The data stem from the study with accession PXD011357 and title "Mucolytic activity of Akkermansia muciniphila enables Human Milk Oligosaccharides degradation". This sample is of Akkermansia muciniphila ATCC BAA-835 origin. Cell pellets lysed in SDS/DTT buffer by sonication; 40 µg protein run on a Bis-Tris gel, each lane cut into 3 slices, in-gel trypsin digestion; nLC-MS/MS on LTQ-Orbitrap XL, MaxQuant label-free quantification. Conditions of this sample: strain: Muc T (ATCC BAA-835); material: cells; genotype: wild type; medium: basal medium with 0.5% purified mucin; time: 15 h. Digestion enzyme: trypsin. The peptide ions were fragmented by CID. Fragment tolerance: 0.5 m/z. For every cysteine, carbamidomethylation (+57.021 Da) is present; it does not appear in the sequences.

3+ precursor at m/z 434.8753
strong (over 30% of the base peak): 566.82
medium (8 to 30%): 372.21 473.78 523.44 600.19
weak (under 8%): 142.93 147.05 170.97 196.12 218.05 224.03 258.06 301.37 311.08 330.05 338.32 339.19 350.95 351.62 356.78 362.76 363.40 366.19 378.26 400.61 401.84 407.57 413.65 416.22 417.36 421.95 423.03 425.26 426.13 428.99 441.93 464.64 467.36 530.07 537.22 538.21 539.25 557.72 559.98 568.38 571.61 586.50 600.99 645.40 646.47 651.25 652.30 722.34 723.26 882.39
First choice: GLSVDETAAHM[+15.9949]R
Estimated confidence: 0.99
Elemental formula: C52H87N17O20S | Precursor error: +0.5 ppm | Share of listed intensity explained: 62% | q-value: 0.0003
Ion assignments: 473.78 is y8++, 523.44 is y9++, 566.82 is y10++, 170.97 is b2+, 423.03 is b9++, 557.72 is y10-H2O++, 372.21 is y10-H2O+++, 339.19 is b4-H2O+